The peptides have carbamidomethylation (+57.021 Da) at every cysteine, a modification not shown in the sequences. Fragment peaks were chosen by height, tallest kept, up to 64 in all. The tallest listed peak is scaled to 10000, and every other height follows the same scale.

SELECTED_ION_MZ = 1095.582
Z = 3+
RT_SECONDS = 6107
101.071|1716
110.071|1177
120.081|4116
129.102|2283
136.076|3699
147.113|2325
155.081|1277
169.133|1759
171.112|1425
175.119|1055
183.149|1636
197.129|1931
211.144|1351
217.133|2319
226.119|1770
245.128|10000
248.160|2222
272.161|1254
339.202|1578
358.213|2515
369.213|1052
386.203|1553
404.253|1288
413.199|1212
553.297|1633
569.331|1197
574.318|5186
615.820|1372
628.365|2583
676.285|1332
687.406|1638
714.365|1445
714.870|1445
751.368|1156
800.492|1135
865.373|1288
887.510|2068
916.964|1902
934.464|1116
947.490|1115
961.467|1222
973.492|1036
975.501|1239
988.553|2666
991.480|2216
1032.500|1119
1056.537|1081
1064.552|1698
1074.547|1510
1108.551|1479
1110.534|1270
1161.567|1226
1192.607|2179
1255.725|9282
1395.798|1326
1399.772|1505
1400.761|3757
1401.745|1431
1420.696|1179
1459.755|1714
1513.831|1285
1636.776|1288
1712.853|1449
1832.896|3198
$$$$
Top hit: VDPQLVDGHLSYFLGAIGM[Oxidation]PGLTSLIGIQEK
P(correct): 90%
Explained intensity: 44%; Cleavages seen: 13 of 30; Source protein: Prostaglandin reductase 2 (PTGR2, Q8N8N7); Taxon: Homo sapiens; Neutral mass: 3283.724 Da; Order not shown by the fragments: V1-L5, V6-H9, Y12-A16, G18-M19, P20-L22, G27-E30
Peak assignments: 147.113 -> y1, 574.318 -> y5, 687.406 -> y6, 800.492 -> y7, 887.510 -> y8, 988.553 -> y9, 1255.725 -> y12, 628.365 -> y12++, 1459.755 -> y14, 553.297 -> b5, 961.467 -> b9, 1074.547 -> b10, 1161.567 -> b11, 1712.853 -> b16, 129.102 -> y1-H2O, 386.203 -> y3-H2O, 1056.537 -> b10-H2O, 272.161 -> int. GLT, 339.202 -> int. PQL, 369.213 -> int. PGLT, 569.331 -> int. PGLTSL, 101.071 -> Imm-Q, 110.071 -> Imm-H, 120.081 -> Imm-F, 136.076 -> Imm-Y

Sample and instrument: The sample comes from Homo sapiens. Conditions of this sample: strain: VCaP; material: prostate cancer cell line. Digestion: trypsin. Peptides were fragmented with HCD and the spectra were recorded on Q Exactive Plus.